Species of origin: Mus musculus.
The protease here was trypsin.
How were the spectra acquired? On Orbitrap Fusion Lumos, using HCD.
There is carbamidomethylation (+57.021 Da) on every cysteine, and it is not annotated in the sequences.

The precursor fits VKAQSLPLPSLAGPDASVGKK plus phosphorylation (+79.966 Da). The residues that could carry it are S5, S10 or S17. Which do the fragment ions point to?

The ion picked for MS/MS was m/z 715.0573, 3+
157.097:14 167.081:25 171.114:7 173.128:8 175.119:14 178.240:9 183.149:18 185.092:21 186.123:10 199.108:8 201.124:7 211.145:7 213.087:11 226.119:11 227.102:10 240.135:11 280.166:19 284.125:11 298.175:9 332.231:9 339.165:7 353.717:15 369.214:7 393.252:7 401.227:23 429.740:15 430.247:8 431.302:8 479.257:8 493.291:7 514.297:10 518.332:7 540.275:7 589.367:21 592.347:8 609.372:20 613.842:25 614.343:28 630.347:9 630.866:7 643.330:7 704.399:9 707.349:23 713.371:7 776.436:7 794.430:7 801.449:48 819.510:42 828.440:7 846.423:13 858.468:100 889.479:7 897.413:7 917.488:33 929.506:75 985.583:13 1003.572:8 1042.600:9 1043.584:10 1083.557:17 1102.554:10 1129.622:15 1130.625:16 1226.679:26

The site of modification is S5; the peptide is VKAQS[+79.9663]LPLPSLAGPDASVGKK. A modification at S5 accounts for y13++ at 613.842, b8 at 917.488 and y13 at 1226.679, whereas one at S10 does not. Ion evidence (y8 at 801.449, y9 at 858.468 and y10 at 929.506) fits S5, not S17.

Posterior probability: 99%
Ion assignments: internal VG at 157.097; internal PS-H2O at 167.081; internal SL-CO at 173.128; internal PS at 185.092; internal GK at 186.123; internal SL at 201.124; b2-NH3 at 211.145; internal PD at 213.087; internal AGP at 226.119; internal LPS-H2O at 280.166; internal PDA at 284.125; internal LPS at 298.175; y3 at 332.231; b7-H3PO4++ at 353.717; internal PSLA at 369.214; y8++ at 401.227; y9++ at 429.740; y4 at 431.302; y5 at 518.332; y6 at 589.367; b6-H3PO4 at 609.372; y13++ at 613.842; y13++ 13C at 614.343; y7 at 704.399; b6 at 707.349; y8 at 801.449; b8-H3PO4 at 819.510; y9 at 858.468; b8 at 917.488; y10 at 929.506; y11 at 1042.600; b10-H2O at 1083.557; y12 at 1129.622; y12 13C at 1130.625; y13 at 1226.679